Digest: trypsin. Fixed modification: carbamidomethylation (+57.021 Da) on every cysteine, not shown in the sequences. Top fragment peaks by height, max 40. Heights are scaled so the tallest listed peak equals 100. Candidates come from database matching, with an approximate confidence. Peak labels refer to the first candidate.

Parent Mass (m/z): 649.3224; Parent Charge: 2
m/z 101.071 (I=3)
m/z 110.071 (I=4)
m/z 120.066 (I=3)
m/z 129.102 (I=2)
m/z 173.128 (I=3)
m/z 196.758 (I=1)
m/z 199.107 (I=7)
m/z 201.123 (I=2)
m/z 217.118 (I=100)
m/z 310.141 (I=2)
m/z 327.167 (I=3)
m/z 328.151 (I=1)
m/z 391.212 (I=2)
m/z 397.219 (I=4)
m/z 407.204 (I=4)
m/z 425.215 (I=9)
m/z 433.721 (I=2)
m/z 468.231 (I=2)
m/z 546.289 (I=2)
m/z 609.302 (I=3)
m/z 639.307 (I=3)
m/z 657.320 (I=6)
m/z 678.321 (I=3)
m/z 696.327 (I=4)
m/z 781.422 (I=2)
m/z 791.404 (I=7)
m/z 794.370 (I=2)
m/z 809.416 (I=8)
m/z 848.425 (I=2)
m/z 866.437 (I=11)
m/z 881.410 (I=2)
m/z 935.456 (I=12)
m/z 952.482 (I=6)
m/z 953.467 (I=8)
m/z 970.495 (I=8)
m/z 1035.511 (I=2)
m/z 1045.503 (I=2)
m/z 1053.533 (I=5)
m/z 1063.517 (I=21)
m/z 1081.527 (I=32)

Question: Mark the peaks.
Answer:
y1 +T: 120.066
y2 +P: 217.118
b2 +SL: 201.123
b4 +SH: 425.215
b6 +PS: 609.302
b7 +S: 696.327
b8 +L: 809.416
b9 +G: 866.437
b9^2: 433.721
b10 +S: 953.467
b11 +Q: 1081.527
y2-18: 199.107
y3-18: 327.167
y3-17: 328.151
b4-18: 407.204
b7-18: 678.321
b8-18: 791.404
b9-18: 848.425
b10-18: 935.456
b10-18^2: 468.231
b11-18: 1063.517
a2: 173.128
a4: 397.219
a8: 781.422
a11: 1053.533
Q immonium: 101.071
H immonium: 110.071

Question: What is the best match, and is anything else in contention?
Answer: SLSHPSSLGSQPT (secure)